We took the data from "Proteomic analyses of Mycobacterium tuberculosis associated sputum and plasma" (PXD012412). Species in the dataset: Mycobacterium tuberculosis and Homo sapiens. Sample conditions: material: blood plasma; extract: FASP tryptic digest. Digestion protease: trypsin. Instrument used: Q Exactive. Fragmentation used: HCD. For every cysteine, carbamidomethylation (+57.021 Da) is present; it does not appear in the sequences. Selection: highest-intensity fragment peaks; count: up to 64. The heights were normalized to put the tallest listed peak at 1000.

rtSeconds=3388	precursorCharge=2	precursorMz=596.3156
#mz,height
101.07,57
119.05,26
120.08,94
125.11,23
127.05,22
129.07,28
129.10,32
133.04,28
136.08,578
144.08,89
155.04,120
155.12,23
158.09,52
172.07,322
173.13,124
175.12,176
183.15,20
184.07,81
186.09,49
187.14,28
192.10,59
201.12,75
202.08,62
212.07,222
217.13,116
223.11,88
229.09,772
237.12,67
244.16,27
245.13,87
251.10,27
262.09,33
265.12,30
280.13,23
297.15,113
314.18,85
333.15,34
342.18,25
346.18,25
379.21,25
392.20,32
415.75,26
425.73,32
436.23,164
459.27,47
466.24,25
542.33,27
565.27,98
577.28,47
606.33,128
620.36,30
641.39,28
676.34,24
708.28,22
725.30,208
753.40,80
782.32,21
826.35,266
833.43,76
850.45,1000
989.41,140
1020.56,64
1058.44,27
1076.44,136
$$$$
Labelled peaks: 175.12 is y(1) +R, 459.27 is y(4) +GQV, 606.33 is y(5) +F, 753.40 is y(6) +F, 850.45 is y(7) +P, 425.73 is y(7)++, 1020.56 is y(9) +GI, 172.07 is b(1) +(carb)-Q, 229.09 is b(2) +G, 342.18 is b(3) +I, 158.09 is y(1)-NH3, 833.43 is y(7)-NH3, 212.07 is b(2)-NH3, 144.08 is a(1), 314.18 is a(3), 186.09 is GQ internal, 217.13 is PF-CO internal, 245.13 is PF internal, 333.15 is FGQ internal, 392.20 is PFF internal, 577.28 is PFFGQ internal, 676.34 is PFFGQV internal, 101.07 is imm(Q), 120.08 is imm(F)
Assignment: (carb)-QGIPFFGQVR
ID confidence: very likely
Explained intensity: 55% | Bonds covered: 7 of 9 | Precursor neutral mass: 1190.617 Da | Stretches of unproven order: G7-V9